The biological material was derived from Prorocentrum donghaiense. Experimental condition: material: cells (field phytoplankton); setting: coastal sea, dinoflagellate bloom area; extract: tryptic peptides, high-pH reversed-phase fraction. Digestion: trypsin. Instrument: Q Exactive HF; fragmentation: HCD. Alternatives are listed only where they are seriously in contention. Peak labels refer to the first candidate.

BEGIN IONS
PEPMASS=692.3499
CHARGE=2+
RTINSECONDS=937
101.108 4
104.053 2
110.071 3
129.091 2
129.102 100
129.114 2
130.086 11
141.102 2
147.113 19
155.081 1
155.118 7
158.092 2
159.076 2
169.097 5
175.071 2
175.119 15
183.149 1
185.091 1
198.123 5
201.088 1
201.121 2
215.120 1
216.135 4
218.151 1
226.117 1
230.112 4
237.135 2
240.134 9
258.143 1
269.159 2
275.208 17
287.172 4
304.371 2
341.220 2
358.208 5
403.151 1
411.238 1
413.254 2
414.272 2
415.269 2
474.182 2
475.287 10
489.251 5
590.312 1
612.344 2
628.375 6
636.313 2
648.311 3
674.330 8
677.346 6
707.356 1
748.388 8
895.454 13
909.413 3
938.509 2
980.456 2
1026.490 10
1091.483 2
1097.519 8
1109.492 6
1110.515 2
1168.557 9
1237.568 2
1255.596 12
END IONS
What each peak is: y1 147.11, y2 275.21, y4 475.29, y5 590.31, y6 677.35, y7 748.39, y8 895.45, y9 1026.49, y10 1097.52, y11 1168.56, y12 1255.60, b2 216.14, b3 287.17, b4 358.21, b5 489.25, b6 636.31, b7 707.36, b9 909.41, b10 980.46, b11 1109.49, b12 1237.57, y1-H2O 129.10, y1-NH3 130.09, b2-H2O 198.12, b3-H2O 269.16, b11-H2O 1091.48, a1 101.11, int(SA) 159.08, int(AE) 201.09, int(SAA) 230.11, int(EK-H2O) 240.13, int(EK) 258.14, M immonium 104.05
Putative peptide: KSAAMFASDAEKK [firm, 99%]
Elemental formula: C59H98N16O20S
Theoretical neutral mass: 1382.6864 Da
Protein: 60S ribosomal protein L6 (PCOR1329_LOCUS73465, A0ABN9X559)
Measured neutral mass: 1382.685 Da
Order taken from the database: none